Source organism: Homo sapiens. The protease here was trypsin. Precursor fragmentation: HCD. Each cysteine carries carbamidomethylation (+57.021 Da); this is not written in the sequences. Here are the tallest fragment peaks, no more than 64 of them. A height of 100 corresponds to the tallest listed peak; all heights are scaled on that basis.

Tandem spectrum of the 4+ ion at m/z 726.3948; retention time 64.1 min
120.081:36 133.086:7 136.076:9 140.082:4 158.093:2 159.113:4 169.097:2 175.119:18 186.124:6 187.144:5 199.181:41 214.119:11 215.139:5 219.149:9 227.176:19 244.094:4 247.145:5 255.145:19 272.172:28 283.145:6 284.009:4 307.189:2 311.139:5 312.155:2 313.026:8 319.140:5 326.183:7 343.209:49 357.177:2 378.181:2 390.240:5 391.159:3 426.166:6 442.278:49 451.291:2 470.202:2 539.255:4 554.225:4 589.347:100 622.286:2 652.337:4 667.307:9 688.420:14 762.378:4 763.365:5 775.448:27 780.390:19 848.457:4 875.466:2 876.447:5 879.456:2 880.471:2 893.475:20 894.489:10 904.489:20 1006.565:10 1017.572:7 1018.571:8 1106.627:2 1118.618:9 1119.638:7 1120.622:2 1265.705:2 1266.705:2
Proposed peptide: IIYFDQILVNVGNFFTLESVFVAPR picked at isotope +1
Certainty: 90%
Modifications: none
Calculated monoisotopic mass: 2900.5477 Da
Share of listed intensity explained: 89%
Cleavages seen: 17 of 24
Source protein: Cerebellin-4 (CBLN4, Q9NTU7)
Measured neutral mass: 2901.550 Da (M+1 peak)
Residues whose order the peaks leave open: F4-D5, V9-F14
Peak labels: 589.347 (y5), 343.209 (y3), 442.278 (y4), 199.181 (a2), 120.081 (imm. F), 272.172 (y2), 775.448 (y7), 893.475 (b7), 904.489 (y8), 255.145 (y2-NH3), 780.390 (b6), 227.176 (b2), 175.119 (y1), 688.420 (y6), 214.119 (VN internal), 1006.565 (b8), 219.149 (VF-CO internal), 136.076 (imm. Y), 1118.618 (y10), 1018.571 (y9 13C), 326.183 (y3-NH3), 1017.572 (y9), 186.124 (VN-CO internal), 283.145 (YF-CO internal), 426.166 (YFD internal), 247.145 (VF internal), 215.139 (TL internal), 319.140 (GNF internal), 311.139 (YF internal), 187.144 (TL-CO internal), 763.365 (b6-NH3), 876.447 (b7-NH3), 390.240 (b3), 539.255 (IYFD internal), 762.378 (b6-H2O), 554.225 (YFDQ internal), 652.337 (b5), 244.094 (DQ internal), 391.159 (FDQ internal), 1266.705 (y11 13C), 357.177 (DQI internal), 169.097 (AP internal), 1265.705 (y11), 875.466 (b7-H2O), 158.093 (y1-NH3)